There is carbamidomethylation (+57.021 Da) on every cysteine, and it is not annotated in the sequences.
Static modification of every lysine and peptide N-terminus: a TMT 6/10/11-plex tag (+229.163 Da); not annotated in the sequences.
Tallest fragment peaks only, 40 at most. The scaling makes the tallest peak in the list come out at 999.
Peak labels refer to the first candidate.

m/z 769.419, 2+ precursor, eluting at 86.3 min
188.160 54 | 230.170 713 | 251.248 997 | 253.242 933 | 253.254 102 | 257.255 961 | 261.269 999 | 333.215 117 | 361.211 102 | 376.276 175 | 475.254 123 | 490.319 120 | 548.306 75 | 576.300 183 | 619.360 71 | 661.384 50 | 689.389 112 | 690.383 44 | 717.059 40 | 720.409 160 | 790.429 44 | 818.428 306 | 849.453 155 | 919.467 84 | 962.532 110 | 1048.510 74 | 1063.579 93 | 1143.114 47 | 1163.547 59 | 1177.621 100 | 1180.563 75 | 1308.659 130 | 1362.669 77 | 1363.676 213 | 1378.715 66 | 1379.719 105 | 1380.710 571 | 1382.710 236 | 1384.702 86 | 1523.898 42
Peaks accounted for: 230.170 whole tag | 333.215 a(1) | 361.211 b(1) | 376.276 y(1) | 475.254 b(2) | 490.319 y(2) | 548.306 a(3) | 576.300 b(3) | 619.360 y(3) | 689.389 b(4) | 720.409 y(4) | 790.429 a(5) | 818.428 b(5) | 849.453 y(5) | 919.467 b(6) | 962.532 y(6) | 1048.510 b(7) | 1063.579 y(7) | 1177.621 y(8)
Top candidate: MNTLETENK
Confidence in the match: secure, 99%
Molecular formula: C59[13C]8H114N14[15N]2O22S | Theoretical neutral mass: 1536.8223 Da | Bond coverage: 8 of 8 | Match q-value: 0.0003 | Source protein: Elongation factor 1-delta (MGAL_10B031759, A0A8B6E013) | Protein's organism: Mytilus galloprovincialis

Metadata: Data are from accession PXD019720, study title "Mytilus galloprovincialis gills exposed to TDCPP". This sample is of Mytilus galloprovincialis origin. Proteins were proteolysed with trypsin. The instrument used was LTQ Orbitrap Elite.